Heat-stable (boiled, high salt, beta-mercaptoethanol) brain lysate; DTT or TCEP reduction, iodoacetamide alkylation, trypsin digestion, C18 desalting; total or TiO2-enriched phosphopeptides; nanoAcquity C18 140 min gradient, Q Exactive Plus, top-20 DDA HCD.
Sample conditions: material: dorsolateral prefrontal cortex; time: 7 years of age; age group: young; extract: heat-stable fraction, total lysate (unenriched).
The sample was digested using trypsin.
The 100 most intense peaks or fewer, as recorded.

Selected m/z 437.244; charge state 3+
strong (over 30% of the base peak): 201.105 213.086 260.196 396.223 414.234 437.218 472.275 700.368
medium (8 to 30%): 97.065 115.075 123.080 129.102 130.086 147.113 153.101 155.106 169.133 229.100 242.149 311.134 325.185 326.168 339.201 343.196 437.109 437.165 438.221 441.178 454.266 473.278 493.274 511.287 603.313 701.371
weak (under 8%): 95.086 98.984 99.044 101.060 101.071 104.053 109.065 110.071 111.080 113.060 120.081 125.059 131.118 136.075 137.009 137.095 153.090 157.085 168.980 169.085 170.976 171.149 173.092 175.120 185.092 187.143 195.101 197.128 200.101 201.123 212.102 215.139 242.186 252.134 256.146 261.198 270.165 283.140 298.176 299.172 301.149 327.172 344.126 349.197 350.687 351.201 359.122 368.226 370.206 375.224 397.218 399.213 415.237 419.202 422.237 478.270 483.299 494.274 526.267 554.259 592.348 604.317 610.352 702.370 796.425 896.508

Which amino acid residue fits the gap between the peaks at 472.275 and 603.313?
The observed gap, 131.038, agrees with the residue mass of methionine (M), 131.040.

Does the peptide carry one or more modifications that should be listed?
No modification to report.

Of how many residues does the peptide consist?
It contains 12 residues.

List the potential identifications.
1) LQTAPVPMPDLK - 0.99

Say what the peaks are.
101.071 is Q immonium, 104.053 is M immonium, 129.102 is y1-H2O, 130.086 is y1-NH3, 147.113 is y1, 169.133 is int. PV-CO, 173.092 is int. TA, 185.092 is int. PD-CO, 197.128 is int. PV, 201.105 is int. PM-CO, 213.086 is int. PD, 229.100 is int. PM, 242.149 is b2, 242.186 is y2-H2O, 260.196 is y2, 261.198 is y2 M+1, 283.140 is int. QTA-H2O, 301.149 is int. QTA, 325.185 is b3-H2O, 326.168 is b3-NH3, 327.172 is b3-NH3 M+1, 343.196 is b3, 344.126 is int. MPD, 350.687 is y6²⁺, 375.224 is y3, 396.223 is b4-H2O, 414.234 is b4, 415.237 is b4 M+1, 441.178 is int. PMPD, 454.266 is y4-H2O, 472.275 is y4, 473.278 is y4 M+1, 493.274 is b5-H2O, 494.274 is b5-H2O M+1, 511.287 is b5, 554.259 is int. PMPDL, 592.348 is b6-H2O, 603.313 is y5, 604.317 is y5 M+1, 610.352 is b6, 700.368 is y6, 701.371 is y6 M+1, 702.370 is y6 M+2

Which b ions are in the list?
b2, b3, b4, b5 and b6.